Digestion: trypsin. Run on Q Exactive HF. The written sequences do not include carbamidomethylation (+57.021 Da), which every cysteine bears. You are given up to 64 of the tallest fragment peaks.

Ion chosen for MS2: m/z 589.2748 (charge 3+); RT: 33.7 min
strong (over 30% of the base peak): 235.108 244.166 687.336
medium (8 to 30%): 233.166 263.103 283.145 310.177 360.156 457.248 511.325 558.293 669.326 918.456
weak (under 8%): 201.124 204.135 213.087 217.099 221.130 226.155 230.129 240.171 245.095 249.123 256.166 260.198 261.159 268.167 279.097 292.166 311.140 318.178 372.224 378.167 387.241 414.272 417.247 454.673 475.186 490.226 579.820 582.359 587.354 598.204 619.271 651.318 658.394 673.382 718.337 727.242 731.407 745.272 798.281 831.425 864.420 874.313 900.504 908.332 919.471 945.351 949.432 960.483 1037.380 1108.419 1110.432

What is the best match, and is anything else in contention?
YFAHNCDEAFPGIPK
Certainty: 99%

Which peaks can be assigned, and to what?
244.166 (y2), 414.272 (y4), 511.325 (y5), 256.166 (y5²⁺), 658.394 (y6), 311.140 (b2), 908.332 (b7), 454.673 (b7²⁺), 1037.380 (b8), 1108.419 (b9), 226.155 (y2-H2O), 283.145 (a2)

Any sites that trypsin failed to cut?
No.

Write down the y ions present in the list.
y2, y4, y5 and y6.

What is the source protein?
Laminin subunit beta-1 (LOC113523401, A0A6J1X9Q1), residues 173 to 187.

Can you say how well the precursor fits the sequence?
The expected m/z is 589.2716, making the error +5.4 ppm.